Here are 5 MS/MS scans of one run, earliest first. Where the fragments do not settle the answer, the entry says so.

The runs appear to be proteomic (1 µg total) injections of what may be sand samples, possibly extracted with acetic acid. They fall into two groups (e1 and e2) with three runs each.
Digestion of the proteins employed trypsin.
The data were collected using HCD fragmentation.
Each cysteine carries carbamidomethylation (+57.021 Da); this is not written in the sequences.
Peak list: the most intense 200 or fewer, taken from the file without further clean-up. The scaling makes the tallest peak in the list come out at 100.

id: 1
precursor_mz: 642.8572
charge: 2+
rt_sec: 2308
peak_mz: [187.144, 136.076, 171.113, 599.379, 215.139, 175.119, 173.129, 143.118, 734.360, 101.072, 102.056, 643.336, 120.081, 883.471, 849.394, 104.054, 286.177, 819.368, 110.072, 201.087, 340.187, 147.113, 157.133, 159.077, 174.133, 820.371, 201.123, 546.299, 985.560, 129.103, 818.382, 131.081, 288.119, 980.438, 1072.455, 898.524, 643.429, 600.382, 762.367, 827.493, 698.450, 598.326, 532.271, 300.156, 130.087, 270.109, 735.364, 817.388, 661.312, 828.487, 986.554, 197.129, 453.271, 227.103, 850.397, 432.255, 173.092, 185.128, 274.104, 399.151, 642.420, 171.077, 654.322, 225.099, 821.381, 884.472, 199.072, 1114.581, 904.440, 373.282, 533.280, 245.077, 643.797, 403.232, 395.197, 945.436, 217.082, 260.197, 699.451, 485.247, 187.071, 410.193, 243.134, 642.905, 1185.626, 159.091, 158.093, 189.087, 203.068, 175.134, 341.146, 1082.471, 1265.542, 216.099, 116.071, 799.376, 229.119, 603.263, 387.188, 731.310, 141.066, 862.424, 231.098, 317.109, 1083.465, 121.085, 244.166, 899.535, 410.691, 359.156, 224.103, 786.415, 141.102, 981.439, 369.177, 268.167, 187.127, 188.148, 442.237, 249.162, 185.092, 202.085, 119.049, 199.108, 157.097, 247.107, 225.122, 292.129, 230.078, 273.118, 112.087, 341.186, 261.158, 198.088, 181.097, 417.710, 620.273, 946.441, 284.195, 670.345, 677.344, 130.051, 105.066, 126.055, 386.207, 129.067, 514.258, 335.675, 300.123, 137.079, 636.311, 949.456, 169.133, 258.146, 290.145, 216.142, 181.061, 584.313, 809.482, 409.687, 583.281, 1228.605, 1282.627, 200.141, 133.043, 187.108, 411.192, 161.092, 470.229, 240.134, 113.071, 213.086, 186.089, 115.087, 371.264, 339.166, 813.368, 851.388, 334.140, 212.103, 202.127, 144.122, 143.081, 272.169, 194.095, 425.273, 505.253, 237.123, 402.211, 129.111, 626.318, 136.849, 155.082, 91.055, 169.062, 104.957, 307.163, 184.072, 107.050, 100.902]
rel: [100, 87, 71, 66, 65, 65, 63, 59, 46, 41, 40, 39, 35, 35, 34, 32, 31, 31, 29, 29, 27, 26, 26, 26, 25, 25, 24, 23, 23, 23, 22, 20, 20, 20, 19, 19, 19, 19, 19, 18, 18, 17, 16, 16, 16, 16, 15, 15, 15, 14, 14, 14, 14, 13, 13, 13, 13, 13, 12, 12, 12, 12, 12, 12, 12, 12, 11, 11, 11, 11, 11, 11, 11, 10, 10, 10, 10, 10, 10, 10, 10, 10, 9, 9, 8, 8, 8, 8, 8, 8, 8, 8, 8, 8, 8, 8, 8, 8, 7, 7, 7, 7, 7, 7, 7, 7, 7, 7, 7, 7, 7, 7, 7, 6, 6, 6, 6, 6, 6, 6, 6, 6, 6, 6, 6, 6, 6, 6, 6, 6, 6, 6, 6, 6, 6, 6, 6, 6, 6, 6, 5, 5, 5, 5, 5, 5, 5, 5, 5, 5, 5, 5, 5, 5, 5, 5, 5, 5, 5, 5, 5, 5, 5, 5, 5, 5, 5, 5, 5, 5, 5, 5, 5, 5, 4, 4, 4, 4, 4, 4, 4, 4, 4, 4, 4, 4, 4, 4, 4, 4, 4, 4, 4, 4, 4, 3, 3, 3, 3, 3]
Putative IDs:
  VAESAEVPEIIK - 99%
Error: +2.0 ppm; Matched intensity: 18%; Bonds covered: 10 of 11
Identified fragments: 171.113 [b2]; 599.379 [y5]; 143.118 [a2]; 102.056 [Imm-E]; 147.113 [y1]; 985.560 [y9]; 129.103 [y1-H2O]; 898.524 [y8]; 600.382 [y5 isotope]; 827.493 [y7]; 698.450 [y6]; 300.156 [b3]; 130.087 [y1-NH3]; 373.282 [y3]; 260.197 [y2]; 699.451 [y6 isotope]; 1185.626 [y11]; 387.188 [b4]; 899.535 [y8 isotope]; 369.177 [b4-H2O]; 584.313 [y11-H2O++]; 809.482 [y7-H2O]; 144.122 [a2 isotope]
Looks chimeric with: TISHSQYQMSTEEIDR, charge 3, m/z 642.30; its peaks: 175.119 [y1]; 215.139 [b2]; 290.145 [y2]; 403.232 [y3]; 532.271 [y4]; 654.322 [b6]; 661.312 [y5]; 762.367 [y6]; 817.388 [b7]; 849.394 [y7]; 980.438 [y8]

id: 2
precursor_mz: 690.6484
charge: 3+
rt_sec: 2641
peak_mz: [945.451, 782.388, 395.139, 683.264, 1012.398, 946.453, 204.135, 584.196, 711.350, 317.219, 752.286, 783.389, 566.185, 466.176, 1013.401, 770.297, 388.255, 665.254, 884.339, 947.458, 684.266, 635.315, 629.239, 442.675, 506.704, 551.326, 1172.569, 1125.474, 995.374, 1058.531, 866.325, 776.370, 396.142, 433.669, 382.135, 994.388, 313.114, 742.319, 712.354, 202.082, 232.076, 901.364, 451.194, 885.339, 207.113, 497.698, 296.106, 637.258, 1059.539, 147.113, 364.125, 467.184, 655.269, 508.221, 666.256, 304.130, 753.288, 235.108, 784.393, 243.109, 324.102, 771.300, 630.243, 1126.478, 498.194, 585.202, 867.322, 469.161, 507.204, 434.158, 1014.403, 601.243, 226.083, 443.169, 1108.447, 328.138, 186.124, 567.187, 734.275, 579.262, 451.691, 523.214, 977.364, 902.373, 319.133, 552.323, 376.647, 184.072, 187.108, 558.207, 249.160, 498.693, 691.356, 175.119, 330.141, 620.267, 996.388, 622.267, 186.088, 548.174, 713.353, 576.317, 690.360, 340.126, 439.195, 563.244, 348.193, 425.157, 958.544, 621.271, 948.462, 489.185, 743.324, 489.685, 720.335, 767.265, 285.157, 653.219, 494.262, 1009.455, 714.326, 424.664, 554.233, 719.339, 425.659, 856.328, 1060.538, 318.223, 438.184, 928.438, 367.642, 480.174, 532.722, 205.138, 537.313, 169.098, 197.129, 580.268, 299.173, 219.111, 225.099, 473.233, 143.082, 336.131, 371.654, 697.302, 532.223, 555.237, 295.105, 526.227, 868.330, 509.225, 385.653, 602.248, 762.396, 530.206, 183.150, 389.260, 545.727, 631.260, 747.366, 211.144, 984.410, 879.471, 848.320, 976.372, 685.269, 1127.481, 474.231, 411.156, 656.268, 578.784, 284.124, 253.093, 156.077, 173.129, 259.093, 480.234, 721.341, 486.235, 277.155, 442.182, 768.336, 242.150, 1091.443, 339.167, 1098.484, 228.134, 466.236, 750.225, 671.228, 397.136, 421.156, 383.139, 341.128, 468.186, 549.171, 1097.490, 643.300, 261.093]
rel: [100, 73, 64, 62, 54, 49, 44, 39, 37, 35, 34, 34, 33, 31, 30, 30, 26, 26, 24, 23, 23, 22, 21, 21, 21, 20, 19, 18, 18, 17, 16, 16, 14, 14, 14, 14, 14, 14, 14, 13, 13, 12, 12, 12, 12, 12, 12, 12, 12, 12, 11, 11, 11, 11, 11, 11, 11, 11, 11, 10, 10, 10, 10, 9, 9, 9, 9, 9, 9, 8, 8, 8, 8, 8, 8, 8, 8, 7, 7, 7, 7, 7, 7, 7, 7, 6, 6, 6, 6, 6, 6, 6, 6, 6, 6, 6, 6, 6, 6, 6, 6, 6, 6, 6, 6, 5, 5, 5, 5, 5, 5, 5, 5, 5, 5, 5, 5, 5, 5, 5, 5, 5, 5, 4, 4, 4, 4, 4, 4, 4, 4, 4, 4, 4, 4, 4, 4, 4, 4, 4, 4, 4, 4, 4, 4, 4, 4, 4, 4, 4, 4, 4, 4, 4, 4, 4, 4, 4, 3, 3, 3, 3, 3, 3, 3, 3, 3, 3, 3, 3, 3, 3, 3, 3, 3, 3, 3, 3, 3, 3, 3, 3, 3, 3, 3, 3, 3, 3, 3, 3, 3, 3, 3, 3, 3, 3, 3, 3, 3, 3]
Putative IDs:
  EDHSDVSNQLYACYAIGK - 99%
Error: +3.5 ppm; Matched intensity: 70%; Bonds covered: 13 of 17
Identified fragments: 945.451 [y8]; 782.388 [y7]; 395.139 [internal YAC]; 683.264 [b6]; 1012.398 [b9]; 946.453 [y8 isotope]; 204.135 [y2]; 584.196 [b5]; 711.350 [y6]; 317.219 [y3]; 752.286 [b7-H2O]; 783.389 [y7 isotope]; 566.185 [b5-H2O]; 466.176 [internal ACYA]; 1013.401 [b9 isotope]; 770.297 [b7]; 388.255 [y4]; 665.254 [b6-H2O]; 884.339 [b8]; 947.458 [y8 2nd isotope]; 684.266 [b6 isotope]; 442.675 [b8++]; 506.704 [b9++]; 1125.474 [b10]; 995.374 [b9-NH3]; 1058.531 [y9]; 866.325 [b8-H2O]; 396.142 [internal YAC isotope]; 433.669 [b8-H2O++]; 382.135 [b3]; 994.388 [b9-H2O]; 712.354 [y6 isotope]; 202.082 [internal SN]; 232.076 [internal AC]; 885.339 [b8 isotope]; 207.113 [internal YA-CO]; 497.698 [b9-H2O++]; 296.106 [internal CY-CO]; 1059.539 [y9 isotope]; 147.113 [y1]; 364.125 [b3-H2O]; 655.269 [a6]; 508.221 [internal LYAC]; 666.256 [b6-H2O isotope]; 753.288 [b7-H2O isotope]; 235.108 [internal YA]; 784.393 [y7 2nd isotope]; 243.109 [internal NQ]; 324.102 [internal CY]; 771.300 [b7 isotope]; 1126.478 [b10 isotope]; 585.202 [b5 isotope]; 867.322 [b8-H2O isotope]; 507.204 [b9++ isotope]; 434.158 [b8-NH3++]; 1014.403 [b9 2nd isotope]; 226.083 [b4-H2O++]; 1108.447 [b10-NH3]; 186.124 [y2-H2O]; 567.187 [b5-H2O isotope]; 376.647 [b7-H2O++]; 184.072 [internal SN-H2O]; 187.108 [y2-NH3]; 249.160 [internal LY-CO]; 330.141 [internal SNQ]; 713.353 [y6 2nd isotope]; 340.126 [internal DHS]; 439.195 [internal HSDV]; 563.244 [b10++]; 348.193 [internal LYA]; 948.462 [y8 3rd isotope]; 1060.538 [y9 2nd isotope]; 318.223 [y3 isotope]; 205.138 [y2 isotope]; 225.099 [internal HS]; 473.233 [y8++]; 868.330 [b8-H2O 2nd isotope]; 509.225 [internal LYAC isotope]; 385.653 [b7++]; 389.260 [y4 isotope]; 685.269 [b6 2nd isotope]; 1127.481 [b10 2nd isotope]; 656.268 [a6 isotope]; 253.093 [internal DH]; 277.155 [internal LY]; 242.150 [internal QL]; 1098.484 [a10 isotope]; 383.139 [b3 isotope]; 341.128 [internal DHS isotope]; 1097.490 [a10]

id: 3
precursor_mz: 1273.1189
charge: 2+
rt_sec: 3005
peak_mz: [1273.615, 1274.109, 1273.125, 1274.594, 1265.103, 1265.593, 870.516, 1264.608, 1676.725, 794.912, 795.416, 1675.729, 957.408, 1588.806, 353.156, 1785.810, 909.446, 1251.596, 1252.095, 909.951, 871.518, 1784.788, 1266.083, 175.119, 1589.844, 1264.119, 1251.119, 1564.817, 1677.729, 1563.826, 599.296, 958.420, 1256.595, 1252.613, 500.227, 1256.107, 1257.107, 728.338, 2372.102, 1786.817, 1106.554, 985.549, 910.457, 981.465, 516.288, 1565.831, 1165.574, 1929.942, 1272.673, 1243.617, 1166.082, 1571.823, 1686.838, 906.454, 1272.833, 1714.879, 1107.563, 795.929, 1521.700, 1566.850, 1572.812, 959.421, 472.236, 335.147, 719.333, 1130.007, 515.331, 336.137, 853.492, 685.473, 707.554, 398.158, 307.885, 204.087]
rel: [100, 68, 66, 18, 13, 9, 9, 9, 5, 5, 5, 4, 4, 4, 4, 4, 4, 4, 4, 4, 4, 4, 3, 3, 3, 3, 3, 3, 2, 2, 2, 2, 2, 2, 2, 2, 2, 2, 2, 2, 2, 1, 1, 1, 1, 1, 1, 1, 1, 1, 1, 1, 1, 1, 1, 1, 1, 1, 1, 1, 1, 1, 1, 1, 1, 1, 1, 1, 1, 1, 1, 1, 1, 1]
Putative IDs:
  TNHFVEGGDFGNREDQINNLLR - 90%
Error: +5.0 ppm; Matched intensity: 23%; Bonds covered: 10 of 21
Identified fragments: 1265.103 [precursor-NH3++ isotope]; 870.516 [y7]; 1264.608 [precursor-NH3++]; 1676.725 [b15 isotope]; 794.912 [y13++]; 795.416 [y13++ isotope]; 1675.729 [b15]; 957.408 [b9]; 1588.806 [y13]; 353.156 [b3]; 909.446 [y16++]; 909.951 [y16++ isotope]; 871.518 [y7 isotope]; 175.119 [y1]; 1264.119 [precursor-H2O++]; 1677.729 [b15 2nd isotope]; 599.296 [b5]; 500.227 [b4]; 728.338 [b6]; 985.549 [y8]; 910.457 [y16++ 2nd isotope]; 1165.574 [y20++]; 1929.942 [y17-NH3]; 1166.082 [y20++ isotope]; 1571.823 [y13-NH3]; 1686.838 [y14-NH3]; 335.147 [b3-H2O]; 515.331 [y4]; 336.137 [b3-NH3]; 853.492 [y7-NH3]

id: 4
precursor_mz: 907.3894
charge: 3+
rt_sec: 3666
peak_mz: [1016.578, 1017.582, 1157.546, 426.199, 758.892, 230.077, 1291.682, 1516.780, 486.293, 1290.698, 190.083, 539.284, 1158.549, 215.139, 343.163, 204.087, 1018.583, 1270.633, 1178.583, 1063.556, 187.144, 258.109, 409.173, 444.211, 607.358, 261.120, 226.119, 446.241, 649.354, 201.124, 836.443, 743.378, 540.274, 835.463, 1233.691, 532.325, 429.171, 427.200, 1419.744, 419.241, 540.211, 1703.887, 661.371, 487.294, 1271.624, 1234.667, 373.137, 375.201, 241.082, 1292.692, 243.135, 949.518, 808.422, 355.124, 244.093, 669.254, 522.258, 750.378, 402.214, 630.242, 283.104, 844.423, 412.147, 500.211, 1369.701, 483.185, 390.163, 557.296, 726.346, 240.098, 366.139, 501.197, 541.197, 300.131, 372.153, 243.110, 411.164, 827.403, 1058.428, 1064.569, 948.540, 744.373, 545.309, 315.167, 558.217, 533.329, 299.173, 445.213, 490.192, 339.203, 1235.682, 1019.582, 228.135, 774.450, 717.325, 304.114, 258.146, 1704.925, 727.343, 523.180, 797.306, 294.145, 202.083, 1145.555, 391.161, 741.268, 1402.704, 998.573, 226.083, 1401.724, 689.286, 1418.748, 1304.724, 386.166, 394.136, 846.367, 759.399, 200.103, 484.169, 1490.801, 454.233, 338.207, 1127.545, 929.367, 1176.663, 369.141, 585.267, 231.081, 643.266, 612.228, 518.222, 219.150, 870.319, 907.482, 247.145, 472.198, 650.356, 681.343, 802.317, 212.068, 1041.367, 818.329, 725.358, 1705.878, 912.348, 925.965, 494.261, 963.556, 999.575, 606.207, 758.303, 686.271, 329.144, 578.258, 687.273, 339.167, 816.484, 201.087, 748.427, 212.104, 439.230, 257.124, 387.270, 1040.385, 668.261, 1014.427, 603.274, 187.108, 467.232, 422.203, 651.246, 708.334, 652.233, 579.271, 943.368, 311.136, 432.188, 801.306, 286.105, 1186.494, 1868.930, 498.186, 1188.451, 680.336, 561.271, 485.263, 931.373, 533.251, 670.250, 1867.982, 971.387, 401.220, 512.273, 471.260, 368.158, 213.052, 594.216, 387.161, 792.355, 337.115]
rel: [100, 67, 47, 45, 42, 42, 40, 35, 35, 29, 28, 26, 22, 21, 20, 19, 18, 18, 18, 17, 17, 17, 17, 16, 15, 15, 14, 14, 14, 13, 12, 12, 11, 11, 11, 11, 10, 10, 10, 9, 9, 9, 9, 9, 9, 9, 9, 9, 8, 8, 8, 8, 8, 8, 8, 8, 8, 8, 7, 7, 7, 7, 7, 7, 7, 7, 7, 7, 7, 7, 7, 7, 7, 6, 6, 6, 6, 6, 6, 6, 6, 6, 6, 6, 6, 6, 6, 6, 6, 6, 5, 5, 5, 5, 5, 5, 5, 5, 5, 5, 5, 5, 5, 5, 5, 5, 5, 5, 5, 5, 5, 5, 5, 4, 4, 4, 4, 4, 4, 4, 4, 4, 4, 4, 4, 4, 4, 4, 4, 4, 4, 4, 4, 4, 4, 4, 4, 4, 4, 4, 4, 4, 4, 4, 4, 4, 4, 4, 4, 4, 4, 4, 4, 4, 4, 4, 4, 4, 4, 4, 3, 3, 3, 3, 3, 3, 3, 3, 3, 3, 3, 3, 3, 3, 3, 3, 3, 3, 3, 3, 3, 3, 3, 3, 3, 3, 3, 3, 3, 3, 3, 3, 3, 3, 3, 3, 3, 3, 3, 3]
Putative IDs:
  DNLTLWTSDVGAEDQEQEGNQEAGN - 90%
Error: -0.6 ppm; Matched intensity: 25%; Bonds covered: 13 of 24
Identified fragments: 426.199 [b4-H2O]; 230.077 [b2]; 190.083 [y2]; 539.284 [b5-H2O]; 343.163 [b3]; 258.109 [internal GAE]; 444.211 [b4]; 261.120 [y3]; 743.378 [b6]; 540.274 [b5-NH3]; 429.171 [internal QEGN]; 427.200 [b4-H2O isotope]; 373.137 [y4-NH3]; 244.093 [y3-NH3]; 844.423 [b7]; 500.211 [y5-H2O]; 390.163 [y4]; 557.296 [b5]; 726.346 [b6-NH3]; 240.098 [internal GAE-H2O]; 501.197 [y5-NH3]; 300.131 [internal GNQ]; 372.153 [y4-H2O]; 243.110 [y3-H2O]; 827.403 [b7-NH3]; 315.167 [a3]; 445.213 [b4 isotope]; 490.192 [internal WTSD]; 228.135 [internal VGA]; 304.114 [internal TSD]; 202.083 [a2]; 1145.555 [b10]; 689.286 [y7]; 386.166 [internal QEQ]; 1127.545 [b10-H2O]; 929.367 [y9-NH3]; 231.081 [b2 isotope]; 518.222 [y5]; 212.068 [b2-H2O]; 818.329 [y8]; 725.358 [b6-H2O]; 329.144 [internal QEA]; 311.136 [internal QEA-H2O]; 801.306 [y8-NH3]; 286.105 [internal TSD-H2O]; 401.220 [internal TLW]; 368.158 [internal QEQ-H2O]; 213.052 [b2-NH3]

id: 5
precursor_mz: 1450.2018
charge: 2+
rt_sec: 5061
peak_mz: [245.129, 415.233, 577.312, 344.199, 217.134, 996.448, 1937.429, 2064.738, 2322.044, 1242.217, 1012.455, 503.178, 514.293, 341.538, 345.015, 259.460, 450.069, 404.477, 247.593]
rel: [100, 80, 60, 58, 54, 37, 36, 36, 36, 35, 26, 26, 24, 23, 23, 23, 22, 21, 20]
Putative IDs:
  AVPFVPISGFNGDNMLEVSSNM[+15.9949]PWFK - 35%
  AVPFVPISGFNGDNM[+15.9949]LEVSSNMPWFK - 25%
Identified fragments under the best match: 415.233 [b4]; 577.312 [y4]; 344.199 [internal VPF]; 1012.455 [y8]; 514.293 [b5]